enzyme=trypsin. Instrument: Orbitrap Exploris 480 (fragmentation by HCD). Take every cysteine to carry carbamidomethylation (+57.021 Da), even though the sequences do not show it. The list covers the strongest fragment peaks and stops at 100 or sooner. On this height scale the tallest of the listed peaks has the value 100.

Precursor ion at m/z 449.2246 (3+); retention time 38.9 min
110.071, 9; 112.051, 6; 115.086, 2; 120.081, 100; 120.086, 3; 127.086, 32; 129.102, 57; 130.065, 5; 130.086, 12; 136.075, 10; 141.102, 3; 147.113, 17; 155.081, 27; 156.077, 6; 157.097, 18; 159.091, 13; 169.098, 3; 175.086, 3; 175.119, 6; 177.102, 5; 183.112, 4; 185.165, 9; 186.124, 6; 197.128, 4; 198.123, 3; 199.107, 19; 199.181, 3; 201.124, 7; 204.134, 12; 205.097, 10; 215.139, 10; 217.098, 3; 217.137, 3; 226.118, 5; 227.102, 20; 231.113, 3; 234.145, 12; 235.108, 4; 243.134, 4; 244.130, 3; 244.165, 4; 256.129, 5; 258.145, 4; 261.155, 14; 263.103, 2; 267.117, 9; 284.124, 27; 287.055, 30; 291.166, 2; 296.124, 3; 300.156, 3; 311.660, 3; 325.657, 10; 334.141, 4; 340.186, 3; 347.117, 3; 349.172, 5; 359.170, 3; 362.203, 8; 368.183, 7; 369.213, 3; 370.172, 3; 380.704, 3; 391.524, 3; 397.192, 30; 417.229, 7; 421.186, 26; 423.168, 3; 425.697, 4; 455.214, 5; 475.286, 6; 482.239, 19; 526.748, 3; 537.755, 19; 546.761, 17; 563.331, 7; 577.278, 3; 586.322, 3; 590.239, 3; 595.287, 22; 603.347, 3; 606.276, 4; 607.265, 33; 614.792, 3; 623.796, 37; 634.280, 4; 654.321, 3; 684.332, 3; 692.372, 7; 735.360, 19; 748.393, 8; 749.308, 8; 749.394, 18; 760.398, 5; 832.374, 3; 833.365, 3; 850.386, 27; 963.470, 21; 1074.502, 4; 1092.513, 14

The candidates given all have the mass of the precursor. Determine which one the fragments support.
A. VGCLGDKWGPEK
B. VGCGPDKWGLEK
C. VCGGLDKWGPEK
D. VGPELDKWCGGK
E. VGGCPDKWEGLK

It's D: VGPELDKWCGGK.

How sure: firm
Labelled peaks:
m/z 147.113: y1
m/z 204.134: y2
m/z 261.155: y3
m/z 421.186: y4
m/z 607.265: y5
m/z 735.360: y6
m/z 368.183: y6(2+)
m/z 850.386: y7
m/z 425.697: y7(2+)
m/z 963.470: y8
m/z 482.239: y8(2+)
m/z 1092.513: y9
m/z 546.761: y9(2+)
m/z 595.287: y10(2+)
m/z 397.192: y10(3+)
m/z 623.796: y11(2+)
m/z 157.097: b2
m/z 130.086: y1-17
m/z 186.124: y2-18
m/z 244.130: y3-17
m/z 590.239: y5-17
m/z 832.374: y7-18
m/z 833.365: y7-17
m/z 1074.502: y9-18
m/z 537.755: y9-18(2+)
m/z 614.792: y11-18(2+)
m/z 129.102: a2
m/z 127.086: int(GP-28)
m/z 155.081: int(GP)
m/z 199.107: int(PE-28)
m/z 215.139: int(EL-28)
m/z 227.102: int(PE)
m/z 243.134: int(EL)
m/z 284.124: int(GPE)
m/z 340.186: int(PEL)
m/z 347.117: int(WC)
m/z 455.214: int(PELD)
m/z 159.091: imm(W)
Further peaks fit a co-eluting peptide: M[+15.9949]FQIAGSK [z=2] - y2 234.145, y3 291.166, y4 362.203, b3 423.168, y5 475.286, y6 603.347